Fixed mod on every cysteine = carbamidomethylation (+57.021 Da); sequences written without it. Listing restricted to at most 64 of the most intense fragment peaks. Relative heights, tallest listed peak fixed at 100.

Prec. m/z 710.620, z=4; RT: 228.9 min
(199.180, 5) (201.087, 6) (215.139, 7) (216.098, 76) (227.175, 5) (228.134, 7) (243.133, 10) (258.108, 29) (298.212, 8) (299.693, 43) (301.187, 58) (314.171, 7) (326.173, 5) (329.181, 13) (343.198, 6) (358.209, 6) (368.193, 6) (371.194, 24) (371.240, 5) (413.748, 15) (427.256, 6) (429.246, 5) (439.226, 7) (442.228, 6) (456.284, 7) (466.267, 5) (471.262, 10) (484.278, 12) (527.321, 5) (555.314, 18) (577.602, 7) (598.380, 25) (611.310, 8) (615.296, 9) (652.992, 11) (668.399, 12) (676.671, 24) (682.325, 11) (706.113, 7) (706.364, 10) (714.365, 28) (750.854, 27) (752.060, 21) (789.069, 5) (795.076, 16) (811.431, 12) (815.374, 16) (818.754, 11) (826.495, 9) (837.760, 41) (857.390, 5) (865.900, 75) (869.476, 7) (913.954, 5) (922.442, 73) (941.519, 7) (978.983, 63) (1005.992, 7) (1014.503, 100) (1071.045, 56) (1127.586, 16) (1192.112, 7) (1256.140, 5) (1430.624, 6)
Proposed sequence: TGGIGAELIALITEHCFDDLDARPVR
Estimated probability: 99%
Modified residues: only the fixed ones
Formula: C123H199N35O40S
Calculated mass: 2838.4334 Da
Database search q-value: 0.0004
Precursor neutral mass: 2838.451 Da
Matched peaks: [(199.18, "internal LI-CO"), (201.09, "internal AE"), (215.14, "internal IT"), (216.10, "b3"), (227.18, "internal LI"), (228.13, "internal GGI"), (243.13, "internal EL"), (258.11, "internal GAE"), (298.21, "internal LIA"), (299.69, "y5(2+)"), (301.19, "a4"), (314.17, "internal AEL"), (329.18, "b4"), (368.19, "b5-H2O"), (371.19, "internal IGAE"), (371.24, "y3"), (413.75, "y7(2+)"), (427.26, "internal AELI"), (439.23, "b6-H2O"), (471.26, "y8(2+)"), (577.60, "y14(3+)"), (598.38, "y5"), (615.30, "y15(3+)"), (652.99, "y16(3+)"), (676.67, "y17(3+)"), (682.33, "y11(2+)"), (706.11, "parent-H2O(4+)"), (706.36, "parent-NH3(4+)"), (714.37, "y18(3+)"), (750.85, "y12(2+)"), (752.06, "y19(3+)"), (795.08, "y20(3+)"), (815.37, "y13(2+)"), (818.75, "y21(3+)"), (826.50, "y7"), (837.76, "y22(3+)"), (857.39, "y14-NH3(2+)"), (865.90, "y14(2+)"), (922.44, "y15(2+)"), (941.52, "y8"), (978.98, "y16(2+)"), (1005.99, "y17-NH3(2+)"), (1014.50, "y17(2+)"), (1071.05, "y18(2+)"), (1127.59, "y19(2+)"), (1192.11, "y20(2+)"), (1256.14, "y22(2+)")]

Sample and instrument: Peptides were generated by digestion with trypsin. The instrument was Q Exactive, and the fragmentation method was HCD.